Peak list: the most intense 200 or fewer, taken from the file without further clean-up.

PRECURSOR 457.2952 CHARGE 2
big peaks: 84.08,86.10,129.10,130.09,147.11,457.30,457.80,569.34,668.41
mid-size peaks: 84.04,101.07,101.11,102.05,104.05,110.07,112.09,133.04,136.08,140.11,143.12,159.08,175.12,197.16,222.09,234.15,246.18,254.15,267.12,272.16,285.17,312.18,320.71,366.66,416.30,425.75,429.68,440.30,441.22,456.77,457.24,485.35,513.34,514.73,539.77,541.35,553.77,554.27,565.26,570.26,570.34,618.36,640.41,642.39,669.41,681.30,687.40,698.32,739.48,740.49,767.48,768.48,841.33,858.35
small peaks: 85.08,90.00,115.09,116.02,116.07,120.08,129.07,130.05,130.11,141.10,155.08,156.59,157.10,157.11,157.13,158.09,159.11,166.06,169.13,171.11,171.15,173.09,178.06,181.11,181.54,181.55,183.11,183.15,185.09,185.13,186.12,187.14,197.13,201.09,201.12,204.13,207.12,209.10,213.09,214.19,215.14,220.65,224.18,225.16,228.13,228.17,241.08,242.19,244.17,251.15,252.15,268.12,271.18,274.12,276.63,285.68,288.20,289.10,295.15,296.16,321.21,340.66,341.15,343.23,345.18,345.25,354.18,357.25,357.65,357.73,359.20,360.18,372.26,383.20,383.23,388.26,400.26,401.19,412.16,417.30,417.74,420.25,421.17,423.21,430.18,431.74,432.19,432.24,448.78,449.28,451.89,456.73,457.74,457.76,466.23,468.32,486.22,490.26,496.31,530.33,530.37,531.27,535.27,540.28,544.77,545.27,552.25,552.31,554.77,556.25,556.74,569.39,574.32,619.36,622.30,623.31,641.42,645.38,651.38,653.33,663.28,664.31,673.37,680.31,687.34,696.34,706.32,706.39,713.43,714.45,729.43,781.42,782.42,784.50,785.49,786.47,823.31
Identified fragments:
  147.11 y1
  246.18 y2
  345.25 y3
  440.30 b3
  569.34 b4
  285.17 b4^2
  668.41 b5
  767.48 b6
  129.10 y1-18
  130.09 y1-17
  228.17 y2-18
  552.31 b4-17
  651.38 b5-17
  541.35 a4
  640.41 a5
  739.48 a6
  448.78 p-17^2
  457.30 p^2
  84.04 imm. E-18
  84.08 imm. K-17
  101.11 imm. K
  102.05 imm. E
  112.09 imm. R-17
  85.08 imm. K-17 M+1
  130.11 y1-18 M+1
  285.68 b4^2 M+1
  457.80 p^2 M+1
  570.34 b4 M+1
  641.42 a5 M+1
  669.41 b5 M+1
  740.49 a6 M+1
  768.48 b6 M+1
Top hit: RVK[+56.0262]EVVK
Match confidence: 90%
PTMs: propionylation on K3
Matched intensity: 48%
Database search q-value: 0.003
Residues the ladder does not order: R1-K3

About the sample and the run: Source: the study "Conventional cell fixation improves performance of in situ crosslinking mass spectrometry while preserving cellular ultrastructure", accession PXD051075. Species listed for the study: Escherichia coli and Homo sapiens. Recorded for this sample: strain: A549; material: cells; treatment: no fixation; dose: 1 mM labeling reagent; time: 30 min labeling; medium: Ham's F-12K with 10% FBS. Peptides were produced with trypsin as the protease. Spectra were acquired by HCD fragmentation; the instrument was Orbitrap Eclipse.